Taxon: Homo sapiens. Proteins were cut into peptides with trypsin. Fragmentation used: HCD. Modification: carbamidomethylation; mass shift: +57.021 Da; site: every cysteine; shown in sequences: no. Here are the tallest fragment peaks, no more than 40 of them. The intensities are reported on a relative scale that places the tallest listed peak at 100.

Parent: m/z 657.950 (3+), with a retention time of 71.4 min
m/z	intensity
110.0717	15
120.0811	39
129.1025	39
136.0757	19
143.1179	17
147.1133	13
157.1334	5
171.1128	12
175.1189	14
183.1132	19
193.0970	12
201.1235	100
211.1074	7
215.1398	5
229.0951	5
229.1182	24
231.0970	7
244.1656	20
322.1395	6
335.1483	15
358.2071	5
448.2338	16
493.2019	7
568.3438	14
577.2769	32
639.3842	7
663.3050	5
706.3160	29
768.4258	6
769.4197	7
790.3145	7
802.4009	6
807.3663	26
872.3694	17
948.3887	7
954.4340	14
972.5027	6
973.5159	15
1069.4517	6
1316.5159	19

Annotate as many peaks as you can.
y1 +R: 175.1189
y2 +C: 335.1483
y3 +I: 448.2338
y4 +E: 577.2769
y5 +E: 706.3160
y6 +T: 807.3663
y7 +F: 954.4340
y8 +D: 1069.4517
y10 +CS: 1316.5159
y15²⁺: 872.3694
b2 +DL: 229.1182
b2-H2O: 211.1074
a2: 201.1235
internal-LG-CO: 143.1179
internal-LG: 171.1128
internal-GGN: 229.0951
internal-TE: 231.0970
imm(F): 120.0811

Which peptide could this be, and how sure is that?
DLGGNAKCSDFTEEICR
Certainty: highly likely

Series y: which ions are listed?
y1, y2, y3, y4, y5, y6, y7, y8, y10 and y15.

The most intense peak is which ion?
That's a2 at m/z 201.1235, in other words the first 2 residues (DL), charge 1+, minus CO.

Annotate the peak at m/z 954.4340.
m/z 954.4340 is due to y7, that is, the last 7 residues (FTEEICR), charge 1+.

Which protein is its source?
Isocitrate dehydrogenase [NAD] subunit alpha, mitochondrial (IDH3A, P50213), residues 344 to 360.